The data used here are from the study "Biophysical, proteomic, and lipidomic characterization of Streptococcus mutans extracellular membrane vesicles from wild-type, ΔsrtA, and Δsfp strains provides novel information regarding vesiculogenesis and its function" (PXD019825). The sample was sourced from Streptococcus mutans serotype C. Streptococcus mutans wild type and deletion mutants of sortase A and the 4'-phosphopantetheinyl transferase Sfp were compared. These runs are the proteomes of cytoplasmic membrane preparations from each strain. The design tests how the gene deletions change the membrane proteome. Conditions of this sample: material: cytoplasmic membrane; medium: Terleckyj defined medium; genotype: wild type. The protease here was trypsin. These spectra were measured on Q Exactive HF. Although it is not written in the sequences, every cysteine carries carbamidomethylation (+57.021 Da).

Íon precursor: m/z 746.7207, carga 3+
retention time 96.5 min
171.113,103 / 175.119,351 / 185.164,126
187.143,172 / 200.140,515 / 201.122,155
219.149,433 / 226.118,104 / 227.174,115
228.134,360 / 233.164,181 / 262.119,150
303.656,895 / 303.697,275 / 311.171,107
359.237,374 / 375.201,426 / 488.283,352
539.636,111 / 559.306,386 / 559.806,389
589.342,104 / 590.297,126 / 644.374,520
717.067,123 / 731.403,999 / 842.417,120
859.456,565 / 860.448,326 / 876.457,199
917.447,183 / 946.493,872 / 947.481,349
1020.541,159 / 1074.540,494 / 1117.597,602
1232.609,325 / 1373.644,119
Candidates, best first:
1. VFGGLTLLDTM(+15.99)QSQSGVEAIR: 90%
Molecular formula: C96H160N26O33S | Mass error: +1.8 ppm | Intensity explained: 50% | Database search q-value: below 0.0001 | Protein's organism: Streptococcus mutans | Measured neutral mass: 2237.140 Da | Order not fixed by the main ion series: V1-M11, G16-V17, A19-I20
What each peak is:
internal-GL 171.113
y1+ 175.119
a2+ 219.149
internal-LL 227.174
internal-GGL 228.134
internal-FGG 262.119
y3+ 359.237
internal-FGGL 375.201
y4+ 488.283
y6+ 644.374
y7+ 731.403
y8+ 859.456
y9+ 946.493
y10+ 1074.540